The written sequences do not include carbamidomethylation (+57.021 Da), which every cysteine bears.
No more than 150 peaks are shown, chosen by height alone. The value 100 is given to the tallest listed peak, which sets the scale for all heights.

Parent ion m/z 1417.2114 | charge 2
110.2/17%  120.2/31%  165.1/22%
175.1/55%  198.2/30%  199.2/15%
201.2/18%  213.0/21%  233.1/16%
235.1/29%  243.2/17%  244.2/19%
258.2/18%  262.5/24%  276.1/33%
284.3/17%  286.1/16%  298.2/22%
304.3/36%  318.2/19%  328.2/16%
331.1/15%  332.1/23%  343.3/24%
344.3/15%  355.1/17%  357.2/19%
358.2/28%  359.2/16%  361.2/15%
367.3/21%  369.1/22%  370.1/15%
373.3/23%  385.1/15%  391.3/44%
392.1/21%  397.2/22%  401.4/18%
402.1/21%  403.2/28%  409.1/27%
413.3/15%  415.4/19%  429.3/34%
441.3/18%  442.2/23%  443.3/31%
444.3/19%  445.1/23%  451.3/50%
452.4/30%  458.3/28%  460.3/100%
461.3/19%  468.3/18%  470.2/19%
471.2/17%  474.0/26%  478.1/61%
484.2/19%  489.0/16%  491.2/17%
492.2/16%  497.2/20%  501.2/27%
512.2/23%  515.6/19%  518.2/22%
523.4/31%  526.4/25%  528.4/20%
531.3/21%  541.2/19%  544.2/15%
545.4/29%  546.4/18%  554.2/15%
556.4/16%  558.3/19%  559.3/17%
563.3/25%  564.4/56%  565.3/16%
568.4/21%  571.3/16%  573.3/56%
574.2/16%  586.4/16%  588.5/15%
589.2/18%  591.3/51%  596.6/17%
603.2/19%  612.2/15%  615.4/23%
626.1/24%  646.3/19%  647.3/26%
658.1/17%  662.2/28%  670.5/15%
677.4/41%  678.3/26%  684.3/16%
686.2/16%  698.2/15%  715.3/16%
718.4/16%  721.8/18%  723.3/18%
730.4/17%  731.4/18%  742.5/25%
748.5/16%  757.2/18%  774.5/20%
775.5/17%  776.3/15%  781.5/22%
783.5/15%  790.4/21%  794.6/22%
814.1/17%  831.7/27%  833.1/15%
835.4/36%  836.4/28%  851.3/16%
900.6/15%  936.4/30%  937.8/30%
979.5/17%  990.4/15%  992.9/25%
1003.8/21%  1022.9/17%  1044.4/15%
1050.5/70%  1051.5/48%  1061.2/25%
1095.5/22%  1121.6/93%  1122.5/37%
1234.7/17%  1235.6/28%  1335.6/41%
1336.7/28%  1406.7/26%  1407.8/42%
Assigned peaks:
460.3,b4-H2O
1121.6,y10
1050.5,y9
478.1,b4
573.3,b5-H2O
564.4,y4
175.1,y1
591.3,b5
451.3,y3
1051.5,y9 isotope
391.3,b3
1407.8,precursor-H2O 2+
677.4,y5
1335.6,y12
1122.5,y10 isotope
304.3,y2
835.4,y7
120.2,F immonium
936.4,y8
235.1,a2
1336.7,y12 isotope
1406.7,y13
563.3,a5
1234.7,y11
979.5,b9
748.5,y6
565.3,y4 isotope
Proposed sequence: DFQSLMAGETSFLATLANTSALLFER
Assignment confidence: 99%
Precursor mass error: +2.8 ppm | Intensity explained: 32% | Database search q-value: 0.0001 | Measured neutral mass: 2832.408 Da | Order taken from the database: D1-Q3, M6-E9, T10-L13

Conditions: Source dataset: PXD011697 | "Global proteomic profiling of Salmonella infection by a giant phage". Organism: Salmonella phage SPN3US. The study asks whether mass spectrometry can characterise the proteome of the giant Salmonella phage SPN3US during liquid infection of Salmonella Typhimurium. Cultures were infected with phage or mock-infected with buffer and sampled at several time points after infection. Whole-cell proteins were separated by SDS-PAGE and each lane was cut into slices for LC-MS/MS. Conditions of this sample: material: cells; medium: M9CA medium with glucose. The peptides result from digestion with trypsin. Which instrument? Orbitrap Fusion Lumos. Fragments were measured at unit resolution, so match them within 0.5 m/z.